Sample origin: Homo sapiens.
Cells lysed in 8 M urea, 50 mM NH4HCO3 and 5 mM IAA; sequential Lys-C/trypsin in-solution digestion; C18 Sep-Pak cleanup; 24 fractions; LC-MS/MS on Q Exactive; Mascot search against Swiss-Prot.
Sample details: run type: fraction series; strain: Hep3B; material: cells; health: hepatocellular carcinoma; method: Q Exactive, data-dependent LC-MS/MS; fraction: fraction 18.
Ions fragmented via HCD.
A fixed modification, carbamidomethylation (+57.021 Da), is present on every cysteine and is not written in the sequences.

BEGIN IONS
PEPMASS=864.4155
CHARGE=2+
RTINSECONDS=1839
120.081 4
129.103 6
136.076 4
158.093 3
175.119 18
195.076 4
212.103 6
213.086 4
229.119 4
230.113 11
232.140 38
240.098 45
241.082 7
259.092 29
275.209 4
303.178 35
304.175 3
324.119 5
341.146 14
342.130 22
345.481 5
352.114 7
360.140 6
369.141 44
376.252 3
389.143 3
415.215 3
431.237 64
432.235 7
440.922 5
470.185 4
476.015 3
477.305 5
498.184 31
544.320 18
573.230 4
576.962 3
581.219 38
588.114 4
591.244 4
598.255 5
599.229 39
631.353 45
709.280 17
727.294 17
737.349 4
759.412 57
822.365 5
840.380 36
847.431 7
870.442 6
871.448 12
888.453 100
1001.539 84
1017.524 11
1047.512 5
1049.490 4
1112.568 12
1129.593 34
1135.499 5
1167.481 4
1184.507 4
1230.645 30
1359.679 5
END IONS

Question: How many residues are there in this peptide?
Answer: The peptide is 15 residues long.

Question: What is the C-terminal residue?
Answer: R, that is, arginine.

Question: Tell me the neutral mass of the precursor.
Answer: A neutral mass of 1726.816 Da follows from (m/z − 1.00728) × 2.

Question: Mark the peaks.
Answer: 158.093 (y1-NH3) | 175.119 (y1) | 212.103 (a2) | 230.113 (int. TQ) | 232.140 (y2) | 240.098 (b2) | 241.082 (int. EE-H2O) | 259.092 (int. EE) | 303.178 (y3) | 341.146 (a3) | 342.130 (int. EET-H2O) | 352.114 (b3-NH3) | 360.140 (int. EET) | 369.141 (b3) | 431.237 (y4) | 470.185 (a4) | 498.184 (b4) | 544.320 (y5) | 581.219 (b5-H2O) | 599.229 (b5) | 631.353 (y6) | 709.280 (b6-H2O) | 727.294 (b6) | 759.412 (y7) | 822.365 (b7-H2O) | 840.380 (b7) | 870.442 (y8-H2O) | 888.453 (y8) | 1001.539 (y9) | 1112.568 (y10-NH3) | 1129.593 (y10) | 1167.481 (b10-NH3) | 1184.507 (b10) | 1230.645 (y11) | 1359.679 (y12)

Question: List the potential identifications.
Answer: {"(pyro)-QQEETQLEQSIQAGR": "very strong"}

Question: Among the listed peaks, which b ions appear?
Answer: b2, b3, b4, b5, b6, b7 and b10.